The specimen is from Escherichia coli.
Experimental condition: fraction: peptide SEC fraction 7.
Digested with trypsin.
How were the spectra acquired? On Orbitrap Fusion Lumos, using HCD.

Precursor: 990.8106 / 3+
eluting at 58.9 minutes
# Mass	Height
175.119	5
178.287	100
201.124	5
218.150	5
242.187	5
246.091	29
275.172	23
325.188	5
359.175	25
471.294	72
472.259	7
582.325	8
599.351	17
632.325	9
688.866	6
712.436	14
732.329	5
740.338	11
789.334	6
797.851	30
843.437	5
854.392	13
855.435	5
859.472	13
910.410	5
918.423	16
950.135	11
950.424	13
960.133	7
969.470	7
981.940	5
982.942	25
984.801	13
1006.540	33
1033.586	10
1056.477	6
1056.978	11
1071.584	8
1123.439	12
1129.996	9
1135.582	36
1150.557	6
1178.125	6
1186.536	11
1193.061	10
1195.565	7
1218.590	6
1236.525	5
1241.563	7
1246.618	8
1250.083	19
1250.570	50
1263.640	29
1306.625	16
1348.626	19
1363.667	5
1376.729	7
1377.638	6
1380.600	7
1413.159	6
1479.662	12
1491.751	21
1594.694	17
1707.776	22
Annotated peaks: 218.150 [y2] | 275.172 [y3] | 471.294 [y5] | 599.351 [y6] | 712.436 [y7] | 859.472 [y8] | 1006.540 [y9] | 1135.582 [y10] | 1263.640 [y11] | 632.325 [y11^2] | 1376.729 [y12] | 688.866 [y12^2] | 1491.751 [y13] | 1193.061 [y22^2] | 1250.083 [y23^2] | 1306.625 [y24^2] | 246.091 [b2] | 359.175 [b3] | 472.259 [b4] | 1380.600 [b13] | 1479.662 [b14] | 740.338 [b14^2] | 1594.694 [b15] | 797.851 [b15^2] | 1707.776 [b16] | 854.392 [b16^2] | 918.423 [b17^2] | 982.942 [b18^2] | 1056.477 [b19^2] | 1129.996 [b20^2] | 1186.536 [b21^2] | 1250.570 [b22^2] | 1348.626 [b24^2] | 201.124 [y2-NH3] | 582.325 [y6-NH3] | 1071.584 [y10-CH4SO] | 1246.618 [y11-NH3] | 789.334 [b15-NH3^2] | 1241.563 [b22-H2O^2] | 969.470 [precursor-CH4SO^3] | 984.801 [precursor-H2O^3] | 325.188 [QPV internal] | 1056.978 [b19^2+i]
Best match: MNIINGGEHADNNVDIQEFM[+15.9949]IQPVGAK
Reliability: 0.99
Elemental formula: C126H200N36O43S2 | Precursor error: +3.0 ppm | Cleavages seen: 16 of 26 | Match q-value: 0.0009 | Taxon: Escherichia coli | Neutral mass: 2969.410 Da | Specificity: one end was not made by the enzyme | Residues the ladder does not order: M1-N2, G6-N13, P23-V24, A26-K27